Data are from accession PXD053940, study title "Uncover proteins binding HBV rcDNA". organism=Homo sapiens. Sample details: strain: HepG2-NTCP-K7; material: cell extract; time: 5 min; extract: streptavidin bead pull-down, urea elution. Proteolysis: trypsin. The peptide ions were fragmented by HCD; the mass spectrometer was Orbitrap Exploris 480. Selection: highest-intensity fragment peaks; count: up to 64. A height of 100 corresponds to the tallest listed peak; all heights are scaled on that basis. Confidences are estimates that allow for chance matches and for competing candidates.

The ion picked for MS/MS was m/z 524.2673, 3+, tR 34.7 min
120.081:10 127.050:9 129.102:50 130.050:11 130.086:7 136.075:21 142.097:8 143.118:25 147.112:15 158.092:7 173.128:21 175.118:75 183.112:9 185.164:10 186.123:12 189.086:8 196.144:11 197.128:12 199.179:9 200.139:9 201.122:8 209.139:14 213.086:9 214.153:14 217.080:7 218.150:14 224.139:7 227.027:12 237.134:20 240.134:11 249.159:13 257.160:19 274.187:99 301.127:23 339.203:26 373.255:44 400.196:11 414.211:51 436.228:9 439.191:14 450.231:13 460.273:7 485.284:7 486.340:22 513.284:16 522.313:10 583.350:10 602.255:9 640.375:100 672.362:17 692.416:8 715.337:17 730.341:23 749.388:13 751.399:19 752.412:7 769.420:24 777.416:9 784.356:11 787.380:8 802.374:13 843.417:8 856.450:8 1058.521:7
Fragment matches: 175.118 y1+ +R; 274.187 y2+ +V; 373.255 y3+ +V; 486.340 y4+ +L; 583.350 y5+ +N(-nh3); 640.375 y6+ +G; 769.420 y7+ +E; 856.450 y8+ +S; 1058.521 y10+ +SD; 414.211 b3+ +LYH; 513.284 b4+ +V; 715.337 b6+ +SD; 802.374 b7+ +S; 158.092 y1-NH3+; 257.160 y2-NH3+; 751.399 y7-H2O+; 784.356 b7-H2O+; 249.159 a2+; 485.284 a4+; 189.086 internal SE-CO; 209.139 internal HV-CO; 217.080 internal SE; 237.134 internal HV; 301.127 internal YH; 400.196 internal YHV; 439.191 internal HVSD; 136.075 Imm-Y
Match: LYHVSDSEGN(-nh3)LVVR - 0.75; something unlisted - 0.25